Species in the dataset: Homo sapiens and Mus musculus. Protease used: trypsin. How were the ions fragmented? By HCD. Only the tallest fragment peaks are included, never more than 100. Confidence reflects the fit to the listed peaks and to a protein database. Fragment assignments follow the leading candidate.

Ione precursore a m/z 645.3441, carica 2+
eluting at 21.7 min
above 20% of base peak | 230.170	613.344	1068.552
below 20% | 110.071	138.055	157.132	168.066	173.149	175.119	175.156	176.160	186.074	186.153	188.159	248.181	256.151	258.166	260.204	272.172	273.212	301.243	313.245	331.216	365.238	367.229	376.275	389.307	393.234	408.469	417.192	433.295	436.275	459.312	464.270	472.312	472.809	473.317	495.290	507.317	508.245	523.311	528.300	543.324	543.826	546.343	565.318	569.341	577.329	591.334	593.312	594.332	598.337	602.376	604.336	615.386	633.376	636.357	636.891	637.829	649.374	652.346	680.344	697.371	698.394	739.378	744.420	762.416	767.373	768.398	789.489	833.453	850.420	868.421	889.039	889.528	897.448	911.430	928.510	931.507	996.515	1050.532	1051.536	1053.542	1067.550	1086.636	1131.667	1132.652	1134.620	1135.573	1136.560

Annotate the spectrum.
{"376.275": "y1 +K(+229.16)", "523.311": "y2 +M(+15.99)", "697.371": "y4 +SS", "897.448": "y6 +AE", "393.234": "b1 +(+229.16)-Y", "464.270": "b2 +A", "593.312": "b3 +E", "680.344": "b4 +S", "767.373": "b5 +S", "459.312": "y2-CH4SO", "546.343": "y3-CH4SO", "633.376": "y4-CH4SO", "762.416": "y5-CH4SO", "833.453": "y6-CH4SO", "365.238": "a1", "436.275": "a2", "565.318": "a3", "652.346": "a4", "739.378": "a5", "613.344": "precursor-CH4SO++", "230.170": "intact tag"}

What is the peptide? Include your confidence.
(+229.16)-YAESSM(+15.99)K(+229.16) (prob. 0.99)